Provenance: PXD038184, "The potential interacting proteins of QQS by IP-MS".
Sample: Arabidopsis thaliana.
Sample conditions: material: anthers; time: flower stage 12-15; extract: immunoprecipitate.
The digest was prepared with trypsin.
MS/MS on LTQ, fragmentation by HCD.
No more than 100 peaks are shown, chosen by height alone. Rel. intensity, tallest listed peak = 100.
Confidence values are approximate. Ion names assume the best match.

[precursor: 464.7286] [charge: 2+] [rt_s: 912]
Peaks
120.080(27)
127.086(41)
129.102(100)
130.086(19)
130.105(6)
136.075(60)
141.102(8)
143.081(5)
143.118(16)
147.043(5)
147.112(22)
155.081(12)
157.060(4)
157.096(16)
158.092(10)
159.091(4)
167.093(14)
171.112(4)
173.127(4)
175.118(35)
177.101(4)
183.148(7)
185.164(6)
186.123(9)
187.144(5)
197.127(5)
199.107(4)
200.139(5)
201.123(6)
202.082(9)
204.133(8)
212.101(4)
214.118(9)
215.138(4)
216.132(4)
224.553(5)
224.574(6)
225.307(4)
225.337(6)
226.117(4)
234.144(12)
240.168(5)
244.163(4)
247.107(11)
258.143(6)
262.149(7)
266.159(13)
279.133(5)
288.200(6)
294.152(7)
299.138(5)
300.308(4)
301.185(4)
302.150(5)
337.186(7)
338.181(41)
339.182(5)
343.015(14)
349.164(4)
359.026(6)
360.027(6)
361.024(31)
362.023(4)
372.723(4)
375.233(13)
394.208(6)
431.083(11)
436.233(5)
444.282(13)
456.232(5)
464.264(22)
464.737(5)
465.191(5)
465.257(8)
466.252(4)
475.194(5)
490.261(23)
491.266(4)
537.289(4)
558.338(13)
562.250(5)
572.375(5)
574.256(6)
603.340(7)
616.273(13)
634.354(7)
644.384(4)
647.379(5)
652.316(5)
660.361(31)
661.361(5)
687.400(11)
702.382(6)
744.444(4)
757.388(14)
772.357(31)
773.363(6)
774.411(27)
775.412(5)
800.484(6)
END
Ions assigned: 175.118: y1 +R | 338.181: y2 +Y | 616.273: y4 +YD | 772.357: y6 +GV | 157.096: b2 +GV | 214.118: b3 +G | 158.092: y1-NH3 | 349.164: y5-H2O(2+) | 129.102: a2 | 186.123: a3 | 136.075: imm(Y) | 130.105: a2 iso1 | 339.182: y2 iso1 | 773.363: y6 iso1
Hits:
- GVGVYDYR 90%
Chemical formula: C42H61N11O13
Mass error: -2.6 ppm
Explained intensity: 31%
Bond coverage: 5 of 7
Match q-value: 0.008
Likely co-fragmented peptide: GPNGLDLSR (2+), giving 155.081: b2 | 262.149: y2 | 375.233: y3 | 490.261: y4 | 603.340: y5 | 660.361: y6 | 774.411: y7